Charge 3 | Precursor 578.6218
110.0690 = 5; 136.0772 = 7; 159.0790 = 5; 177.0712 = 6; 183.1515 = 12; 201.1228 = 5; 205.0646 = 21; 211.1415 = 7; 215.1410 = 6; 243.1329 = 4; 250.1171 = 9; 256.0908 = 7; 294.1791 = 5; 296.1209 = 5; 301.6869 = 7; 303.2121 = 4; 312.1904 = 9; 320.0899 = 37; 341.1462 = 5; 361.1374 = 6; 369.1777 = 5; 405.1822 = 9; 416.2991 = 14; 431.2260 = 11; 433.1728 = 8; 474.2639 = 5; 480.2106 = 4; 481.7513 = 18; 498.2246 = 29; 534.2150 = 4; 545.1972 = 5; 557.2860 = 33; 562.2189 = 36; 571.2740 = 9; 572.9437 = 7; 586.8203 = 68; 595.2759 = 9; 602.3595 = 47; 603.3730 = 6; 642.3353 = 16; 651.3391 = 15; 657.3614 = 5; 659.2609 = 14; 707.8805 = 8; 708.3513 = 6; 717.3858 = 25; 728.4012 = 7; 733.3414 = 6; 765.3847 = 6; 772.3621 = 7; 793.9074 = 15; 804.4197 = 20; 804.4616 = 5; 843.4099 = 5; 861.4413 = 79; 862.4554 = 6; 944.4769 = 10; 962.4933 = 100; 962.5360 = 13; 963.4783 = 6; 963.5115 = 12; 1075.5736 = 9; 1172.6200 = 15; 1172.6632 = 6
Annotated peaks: y9 = 962.4933, y8 = 861.4413, y11²⁺ = 586.8203, y5 = 602.3595, b3 = 320.0899, b5 = 562.2189, precursor-CH4SO³⁺ = 557.2860, y6 = 717.3858, b2 = 205.0646, y7 = 804.4197, y9²⁺ = 481.7513, y12-H2O²⁺ = 642.3353, y15²⁺ = 793.9074, y11 = 1172.6200, y12²⁺ = 651.3391, b6 = 659.2609, y3 = 416.2991, y8²⁺ = 431.2260, y9-H2O = 944.4769, a4 = 405.1822, internal PLTGSD = 571.2740, b6-CH4SO = 595.2759, internal PLT = 312.1904, y10 = 1075.5736, b4 = 433.1728, y13²⁺ = 707.8805, b3-CH4SO = 256.0908, y5²⁺ = 301.6869, precursor-NH3³⁺ = 572.9437, b7 = 772.3621, internal LT = 215.1410, b7-CH4SO = 708.3513, y14²⁺ = 765.3847, a2 = 177.0712, internal TGSD = 361.1374, b4-CH4SO = 369.1777, internal PLT-H2O = 294.1791, internal IE = 243.1329, y2 = 303.2121
Shortlist: {"M(ox)GDIEPLTGSDGEIRK": "99%"}
Chemical formula: C71H120N20O28S
Explained intensity: 80%
Backbone bonds with an ion: 13 of 15
Precursor neutral mass: 1732.844 Da
Order taken from the database: G12-E13, R15-K16

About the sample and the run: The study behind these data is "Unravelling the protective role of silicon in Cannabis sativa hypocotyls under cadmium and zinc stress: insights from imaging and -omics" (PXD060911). The sample was sourced from Cannabis sativa. Conditions of this sample: material: hypocotyl; treatment: cadmium + silicon. The protease here was trypsin. For these measurements the instrument was TripleTOF 6600 and fragmentation was done by CID.